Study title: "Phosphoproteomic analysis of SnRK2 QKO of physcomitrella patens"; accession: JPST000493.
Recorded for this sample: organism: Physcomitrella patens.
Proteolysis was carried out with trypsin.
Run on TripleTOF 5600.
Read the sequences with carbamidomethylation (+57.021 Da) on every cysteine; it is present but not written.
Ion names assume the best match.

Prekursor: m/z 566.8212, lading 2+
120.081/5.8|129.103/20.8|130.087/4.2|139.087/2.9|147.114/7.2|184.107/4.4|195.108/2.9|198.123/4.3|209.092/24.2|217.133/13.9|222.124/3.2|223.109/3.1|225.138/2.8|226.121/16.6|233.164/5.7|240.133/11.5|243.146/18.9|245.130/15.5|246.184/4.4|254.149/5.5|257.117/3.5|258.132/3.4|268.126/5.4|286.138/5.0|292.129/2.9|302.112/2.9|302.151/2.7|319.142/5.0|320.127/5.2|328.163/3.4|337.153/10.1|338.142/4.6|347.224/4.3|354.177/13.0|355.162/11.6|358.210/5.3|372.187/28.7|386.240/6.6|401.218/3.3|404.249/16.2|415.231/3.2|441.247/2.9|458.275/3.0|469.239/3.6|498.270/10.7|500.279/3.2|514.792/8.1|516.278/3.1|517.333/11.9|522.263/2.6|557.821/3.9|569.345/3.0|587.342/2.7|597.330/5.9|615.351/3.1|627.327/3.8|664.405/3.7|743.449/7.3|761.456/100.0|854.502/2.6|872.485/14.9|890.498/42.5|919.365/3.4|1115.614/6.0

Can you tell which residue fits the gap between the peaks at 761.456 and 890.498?
The interval measures 129.042 and matches glutamate (E), residue mass 129.043.

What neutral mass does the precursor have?
Subtract 1.00728 from the m/z and multiply the result by 2: 1131.628 Da.

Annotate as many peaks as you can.
- y1 +K, 147.114
- y2 +V, 246.184
- y3 +T, 347.224
- y4 +G, 404.249
- y5 +I, 517.333
- y6 +F, 664.405
- y7 +P, 761.456
- y8 +E, 890.498
- b2 +NK, 243.146
- b3 +E, 372.187
- b4 +P, 469.239
- y1-H2O, 129.103
- y1-NH3, 130.087
- y4-H2O, 386.240
- y7-H2O, 743.449
- y8-H2O, 872.485
- b2-H2O, 225.138
- b2-NH3, 226.121
- b3-H2O, 354.177
- b3-NH3, 355.162
- a4, 441.247
- prec-H2O 2+, 557.821
- internal-PF-CO, 217.133
- internal-PF, 245.130
- internal-PFI, 358.210
- internal-PFIG, 415.231
- internal-PFIGT, 516.278
- internal-PFIGTV, 615.351
- imm. F, 120.081

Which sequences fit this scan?
1. NKEPFIGTVK [near certain, 99%]

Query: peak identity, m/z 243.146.
m/z 243.146 = b2; the first 2 residues (NK), charge 1+.